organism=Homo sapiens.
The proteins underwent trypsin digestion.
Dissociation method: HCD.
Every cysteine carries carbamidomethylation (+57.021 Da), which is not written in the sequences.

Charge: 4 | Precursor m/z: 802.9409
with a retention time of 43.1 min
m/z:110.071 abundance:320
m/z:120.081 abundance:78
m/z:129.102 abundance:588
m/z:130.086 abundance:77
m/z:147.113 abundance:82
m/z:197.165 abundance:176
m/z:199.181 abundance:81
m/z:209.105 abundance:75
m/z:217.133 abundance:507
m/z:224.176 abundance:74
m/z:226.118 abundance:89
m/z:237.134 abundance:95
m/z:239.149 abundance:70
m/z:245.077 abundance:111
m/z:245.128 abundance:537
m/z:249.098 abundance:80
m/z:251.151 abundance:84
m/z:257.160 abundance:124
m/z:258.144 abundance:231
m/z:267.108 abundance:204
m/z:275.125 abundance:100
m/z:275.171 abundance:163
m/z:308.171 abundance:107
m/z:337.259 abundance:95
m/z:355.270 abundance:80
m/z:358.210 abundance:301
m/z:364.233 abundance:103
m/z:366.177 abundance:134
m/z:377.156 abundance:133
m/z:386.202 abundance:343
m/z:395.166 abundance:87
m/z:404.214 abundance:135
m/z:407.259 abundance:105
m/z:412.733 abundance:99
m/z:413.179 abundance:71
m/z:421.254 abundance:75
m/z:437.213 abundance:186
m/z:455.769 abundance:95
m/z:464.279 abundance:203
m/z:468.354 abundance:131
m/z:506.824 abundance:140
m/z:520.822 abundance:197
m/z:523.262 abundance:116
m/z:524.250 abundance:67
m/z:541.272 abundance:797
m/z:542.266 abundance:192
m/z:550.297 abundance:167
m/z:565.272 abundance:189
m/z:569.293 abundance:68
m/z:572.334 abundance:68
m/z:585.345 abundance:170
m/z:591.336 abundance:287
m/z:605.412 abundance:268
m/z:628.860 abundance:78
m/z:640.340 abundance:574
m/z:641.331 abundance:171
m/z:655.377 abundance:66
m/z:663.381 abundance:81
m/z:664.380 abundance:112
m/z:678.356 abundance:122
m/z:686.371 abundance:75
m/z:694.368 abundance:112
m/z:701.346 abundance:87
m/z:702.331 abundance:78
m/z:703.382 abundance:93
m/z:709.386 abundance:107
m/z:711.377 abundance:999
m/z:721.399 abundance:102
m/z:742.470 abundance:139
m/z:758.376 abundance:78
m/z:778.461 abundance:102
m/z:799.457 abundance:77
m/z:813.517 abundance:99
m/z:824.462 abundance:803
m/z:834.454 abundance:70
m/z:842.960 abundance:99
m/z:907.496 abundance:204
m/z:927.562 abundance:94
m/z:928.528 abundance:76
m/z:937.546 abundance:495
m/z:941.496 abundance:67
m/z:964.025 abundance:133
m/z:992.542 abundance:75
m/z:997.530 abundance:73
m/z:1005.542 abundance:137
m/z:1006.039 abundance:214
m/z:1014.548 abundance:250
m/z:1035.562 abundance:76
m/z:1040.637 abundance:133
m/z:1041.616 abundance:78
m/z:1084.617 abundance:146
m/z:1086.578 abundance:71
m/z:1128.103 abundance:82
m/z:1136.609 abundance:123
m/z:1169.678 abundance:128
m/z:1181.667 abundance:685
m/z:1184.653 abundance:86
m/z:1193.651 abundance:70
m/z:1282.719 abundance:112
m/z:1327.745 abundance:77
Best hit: KLLLHHANIESANKDELTPFLLAVHEQK
Reliability: firm
Other contenders: nothing close
Mods: none
Elemental formula: C145H234N40O42
Precursor mass error: -1.8 ppm
Share of listed intensity explained: 80%
Source protein: Putative ankyrin repeat domain-containing protein 26-like protein (ANKRD26P1, Q6NSI1)
Measured neutral mass: 3207.734 Da
Fragment ions: 110.07: imm H; 120.08: imm F; 129.10: y1-H2O+; 130.09: y1-NH3+; 147.11: y1+; 209.11: int HA; 217.13: int PF-CO; 224.18: b2-H2O+; 237.13: int VH; 245.08: int DE; 245.13: int PF; 249.10: int HE-H2O; 251.15: int LH; 257.16: y2-H2O+; 258.14: y2-NH3+; 267.11: int HE; 275.13: int HH; 275.17: y2+; 308.17: int AVH; 337.26: b3-H2O+; 355.27: b3+; 358.21: int PFL; 364.23: int LLH; 366.18: int VHE; 377.16: int HEQ-H2O; 386.20: y3-H2O+; 395.17: int HEQ; 404.21: y3+; 407.26: b7++; 412.73: y7++; 421.25: int LAVH; 437.21: int AVHE; 455.77: b8-NH3++; 464.28: b8++; 468.35: b4+; 520.82: b9++; 523.26: y4-H2O+; 524.25: y4-NH3+; 541.27: y4+; 585.35: b10++; 591.34: y10++; 605.41: b5+; 628.86: b11++; 640.34: y5+; 655.38: b12-H2O++; 664.38: b12++; 711.38: y6+; 721.40: b13++; 742.47: b6+; 813.52: b7+; 824.46: y7+; 834.45: b15-NH3++; 842.96: b15++; 937.55: y8+; 964.03: b17++; 1005.54: b18-H2O++; 1006.04: b18-NH3++; 1014.55: b18++; 1040.64: b9+; 1084.62: y9+; 1128.10: b20-NH3++; 1136.61: b20++; 1169.68: b10+; 1181.67: y10+; 1282.72: y11+; 1327.75: b12+